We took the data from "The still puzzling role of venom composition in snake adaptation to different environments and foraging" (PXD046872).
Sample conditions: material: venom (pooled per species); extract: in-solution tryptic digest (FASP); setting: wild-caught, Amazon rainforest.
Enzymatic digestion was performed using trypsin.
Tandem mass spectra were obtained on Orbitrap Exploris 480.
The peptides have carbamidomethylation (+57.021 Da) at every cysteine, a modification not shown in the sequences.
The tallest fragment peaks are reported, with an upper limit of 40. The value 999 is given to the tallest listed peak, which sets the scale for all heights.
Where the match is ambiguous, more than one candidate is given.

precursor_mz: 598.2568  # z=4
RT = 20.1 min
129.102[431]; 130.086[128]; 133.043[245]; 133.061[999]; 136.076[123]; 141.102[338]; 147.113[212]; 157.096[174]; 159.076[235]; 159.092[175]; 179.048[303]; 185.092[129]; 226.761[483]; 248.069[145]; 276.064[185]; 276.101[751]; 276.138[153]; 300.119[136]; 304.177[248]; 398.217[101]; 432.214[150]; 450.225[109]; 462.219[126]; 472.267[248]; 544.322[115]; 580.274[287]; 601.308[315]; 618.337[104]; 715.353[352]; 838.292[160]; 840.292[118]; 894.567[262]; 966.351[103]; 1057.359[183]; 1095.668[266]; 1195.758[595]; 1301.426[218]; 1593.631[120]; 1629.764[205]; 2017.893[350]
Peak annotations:
147.113 → y1 +K
544.322 → y4 +HFI
1629.764 → y13
2017.893 → y16 +SDW
276.064 → b2 +DC
129.102 → y1-H2O
130.086 → y1-NH3
248.069 → a2
133.043 → imm. C(cam)
136.076 → imm. Y
159.092 → imm. W
Interpretation: DCPSDWSSHEGHCYKHFIK (90%)
Chemical formula: C104H144N30O32S2 | Intensity explained: 23% | Backbone bonds with an ion: 5 of 18 | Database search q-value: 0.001 | Residues the ladder does not order: D1-C2, S4-W6, S7-K15, H16-I18